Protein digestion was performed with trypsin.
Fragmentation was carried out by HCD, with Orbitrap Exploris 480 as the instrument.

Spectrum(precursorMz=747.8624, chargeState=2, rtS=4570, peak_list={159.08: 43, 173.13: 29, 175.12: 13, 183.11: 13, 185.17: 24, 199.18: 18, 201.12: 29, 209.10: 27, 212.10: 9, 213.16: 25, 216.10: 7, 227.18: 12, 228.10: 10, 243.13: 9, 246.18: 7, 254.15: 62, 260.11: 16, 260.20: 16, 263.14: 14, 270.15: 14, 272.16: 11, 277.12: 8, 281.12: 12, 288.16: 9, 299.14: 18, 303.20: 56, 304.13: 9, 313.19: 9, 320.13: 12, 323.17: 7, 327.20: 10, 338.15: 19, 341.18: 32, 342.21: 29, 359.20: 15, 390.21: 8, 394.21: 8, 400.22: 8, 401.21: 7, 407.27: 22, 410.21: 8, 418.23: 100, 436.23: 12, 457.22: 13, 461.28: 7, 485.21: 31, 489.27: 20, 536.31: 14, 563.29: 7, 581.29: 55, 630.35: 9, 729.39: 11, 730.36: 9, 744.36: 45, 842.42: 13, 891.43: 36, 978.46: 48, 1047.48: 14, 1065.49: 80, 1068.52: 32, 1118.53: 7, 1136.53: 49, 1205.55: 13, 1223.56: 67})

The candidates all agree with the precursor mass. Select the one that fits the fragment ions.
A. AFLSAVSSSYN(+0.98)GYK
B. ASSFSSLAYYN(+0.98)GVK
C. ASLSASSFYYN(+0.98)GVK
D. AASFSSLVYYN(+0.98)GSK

Option C. Matched b and y ion counts: 0 for A, 6 for B, 13 for C and 1 for D.

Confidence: near certain
Assignments: y2 246.18, y3 303.20, y4 418.23, y5 581.29, y6 744.36, y7 891.43, y8 978.46, y9 1065.49, y10 1136.53, y11 1223.56, b2 159.08, b3 272.16, b4 359.20, y4-18 400.22, y4-17 401.21, y9-18 1047.48, y11-18 1205.55, b3-18 254.15, b4-18 341.18, SL-28 internal 173.13, SL-18 internal 183.11, SL internal 201.12, SLS-18 internal 270.15, SLS internal 288.16